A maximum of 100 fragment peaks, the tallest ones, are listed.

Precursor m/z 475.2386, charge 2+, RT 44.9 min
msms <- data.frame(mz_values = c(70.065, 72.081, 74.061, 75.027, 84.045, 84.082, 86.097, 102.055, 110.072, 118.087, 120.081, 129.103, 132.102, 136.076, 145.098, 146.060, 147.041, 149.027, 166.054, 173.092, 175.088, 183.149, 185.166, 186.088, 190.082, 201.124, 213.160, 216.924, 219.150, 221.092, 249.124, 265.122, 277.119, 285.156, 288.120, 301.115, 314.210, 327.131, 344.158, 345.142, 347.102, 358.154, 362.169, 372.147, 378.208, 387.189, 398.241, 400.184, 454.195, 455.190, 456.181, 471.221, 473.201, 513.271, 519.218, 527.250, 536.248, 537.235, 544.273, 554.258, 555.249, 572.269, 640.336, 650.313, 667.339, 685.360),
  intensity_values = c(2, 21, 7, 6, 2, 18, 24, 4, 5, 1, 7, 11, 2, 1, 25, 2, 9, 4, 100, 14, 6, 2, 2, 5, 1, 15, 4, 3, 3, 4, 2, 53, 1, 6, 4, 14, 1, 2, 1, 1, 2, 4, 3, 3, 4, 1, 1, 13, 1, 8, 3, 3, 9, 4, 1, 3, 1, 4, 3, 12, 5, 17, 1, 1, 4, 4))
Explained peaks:
m/z 72.081: Imm-V
m/z 74.061: a1
m/z 84.045: Imm-Q-NH3
m/z 86.097: Imm-L/I
m/z 102.055: y1-CH4SO
m/z 145.098: a2
m/z 166.054: y1
m/z 173.092: b2
m/z 185.166: VI-CO internal
m/z 186.088: GQ internal
m/z 201.124: y2-CH4SO
m/z 213.160: VI internal
m/z 265.122: y2
m/z 285.156: GQV internal
m/z 288.120: b3
m/z 301.115: DGQ internal
m/z 314.210: y3-CH4SO
m/z 327.131: b4-H2O
m/z 345.142: b4
m/z 378.208: y3
m/z 398.241: GQVI internal
m/z 400.184: DGQV internal
m/z 455.190: b5-H2O
m/z 473.201: b5
m/z 544.273: a6
m/z 554.258: b6-H2O
m/z 572.269: b6
m/z 667.339: b7-H2O
m/z 685.360: b7
Peptide: TADGQVIVM(+15.99) - almost certain, 99%
Modified residues: oxidation on M9; Calculated monoisotopic mass: 948.4586 Da; Mass error: +4.2 ppm; Explained intensity: 74%; Species: Homo sapiens; Residues the ladder does not order: T1-A2

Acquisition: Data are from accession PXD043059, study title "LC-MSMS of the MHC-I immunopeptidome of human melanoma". The sample was prepared from Homo sapiens. The sample: extract: MHC class I immunoprecipitated peptides. No enzymatic digestion preceded the measurement of these peptides. MS used: orbitrap.